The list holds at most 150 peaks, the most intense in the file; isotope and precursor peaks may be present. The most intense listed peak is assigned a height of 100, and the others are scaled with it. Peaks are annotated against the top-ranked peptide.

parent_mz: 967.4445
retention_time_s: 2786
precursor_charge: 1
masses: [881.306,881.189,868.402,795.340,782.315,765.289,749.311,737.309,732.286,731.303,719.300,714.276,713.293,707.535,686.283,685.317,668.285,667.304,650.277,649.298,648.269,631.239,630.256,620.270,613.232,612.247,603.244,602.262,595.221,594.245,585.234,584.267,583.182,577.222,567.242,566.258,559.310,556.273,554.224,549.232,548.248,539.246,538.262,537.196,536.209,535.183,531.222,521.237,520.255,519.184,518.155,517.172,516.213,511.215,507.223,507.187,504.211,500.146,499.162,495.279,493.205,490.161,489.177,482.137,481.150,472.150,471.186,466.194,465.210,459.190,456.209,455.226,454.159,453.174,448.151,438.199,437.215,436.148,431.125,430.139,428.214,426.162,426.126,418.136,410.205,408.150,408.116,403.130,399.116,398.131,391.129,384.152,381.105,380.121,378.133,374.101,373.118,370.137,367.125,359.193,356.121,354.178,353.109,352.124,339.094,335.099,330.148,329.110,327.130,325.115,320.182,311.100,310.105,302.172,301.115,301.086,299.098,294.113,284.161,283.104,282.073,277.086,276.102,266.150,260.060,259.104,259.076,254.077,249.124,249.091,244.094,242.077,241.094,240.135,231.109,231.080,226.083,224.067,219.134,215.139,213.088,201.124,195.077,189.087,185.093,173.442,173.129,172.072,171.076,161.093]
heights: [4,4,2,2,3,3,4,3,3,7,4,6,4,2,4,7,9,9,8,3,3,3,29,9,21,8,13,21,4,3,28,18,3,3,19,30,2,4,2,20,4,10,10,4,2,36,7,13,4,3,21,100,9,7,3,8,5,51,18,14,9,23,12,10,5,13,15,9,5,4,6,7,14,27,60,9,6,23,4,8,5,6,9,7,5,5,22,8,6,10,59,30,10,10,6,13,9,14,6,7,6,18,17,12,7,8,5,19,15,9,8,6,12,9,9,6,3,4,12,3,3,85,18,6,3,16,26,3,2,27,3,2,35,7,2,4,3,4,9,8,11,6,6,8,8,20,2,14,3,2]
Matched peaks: 219.134: y2, 320.182: y3, 277.086: b2, 391.129: b3, 448.151: b4, 535.183: b5, 648.269: b6, 749.311: b7, 201.124: y2-H2O, 302.172: y3-H2O, 559.310: y6-H2O, 213.088: b2-CH4SO, 327.130: b3-CH4SO, 384.152: b4-CH4SO, 430.139: b4-H2O, 431.125: b4-NH3, 471.186: b5-CH4SO, 517.172: b5-H2O, 518.155: b5-NH3, 584.267: b6-CH4SO, 630.256: b6-H2O, 631.239: b6-NH3, 685.317: b7-CH4SO, 731.303: b7-H2O, 732.286: b7-NH3, 249.091: a2, 507.187: a5, 620.270: a6, 241.094: internal NGS-H2O, 259.104: internal NGS, 283.104: internal ENG-H2O, 301.115: internal ENG, 359.193: internal GSIT
Peptide matches:
  M[Oxidation]ENGSITSI (prob. 0.99)
PTMs: oxidation on M1; Error: +4.6 ppm; Intensity explained: 39%; Bonds covered: 6 of 8

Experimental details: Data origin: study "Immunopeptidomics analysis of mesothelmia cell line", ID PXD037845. The biological material was derived from Homo sapiens. Digestion: none; peptides measured without protease treatment. Analysis was carried out on Orbitrap Fusion.